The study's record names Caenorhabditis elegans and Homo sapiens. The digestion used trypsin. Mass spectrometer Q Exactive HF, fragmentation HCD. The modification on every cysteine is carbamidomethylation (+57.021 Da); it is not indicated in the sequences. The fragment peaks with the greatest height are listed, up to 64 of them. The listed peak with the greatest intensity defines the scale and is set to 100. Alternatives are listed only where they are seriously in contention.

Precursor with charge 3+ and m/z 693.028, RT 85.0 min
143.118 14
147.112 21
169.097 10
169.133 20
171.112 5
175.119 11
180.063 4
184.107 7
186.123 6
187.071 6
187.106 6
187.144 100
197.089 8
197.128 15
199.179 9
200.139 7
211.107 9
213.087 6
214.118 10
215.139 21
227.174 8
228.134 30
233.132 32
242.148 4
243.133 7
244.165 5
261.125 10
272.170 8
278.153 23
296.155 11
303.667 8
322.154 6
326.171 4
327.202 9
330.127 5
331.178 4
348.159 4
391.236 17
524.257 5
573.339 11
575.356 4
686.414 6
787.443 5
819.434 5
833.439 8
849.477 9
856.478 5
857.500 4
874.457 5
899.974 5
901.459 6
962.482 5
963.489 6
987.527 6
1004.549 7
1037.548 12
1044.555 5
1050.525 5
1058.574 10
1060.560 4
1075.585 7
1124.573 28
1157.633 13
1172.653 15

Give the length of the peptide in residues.
17 residues long.

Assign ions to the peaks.
147.11: y1+ +K, 278.15: y2+ +M, 391.24: y3+ +I, 575.36: y5+ +AI, 833.44: y7+ +EE, 962.48: y8+ +E, 215.14: b2+ +TL, 261.13: y2-NH3+, 197.13: b2-H2O+, 326.17: b3-NH3+, 187.14: a2+, 330.13: int EEA, 963.49: y8+ iso1

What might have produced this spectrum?
TLQM(ox)LRENLEEEAIIMK
Reliability: high
Probably co-isolated: VQVALEELQDLK (2+), giving 228.13: b2+, 327.20: b3+, 987.53: y8+, 1058.57: y9+, 1157.63: y10+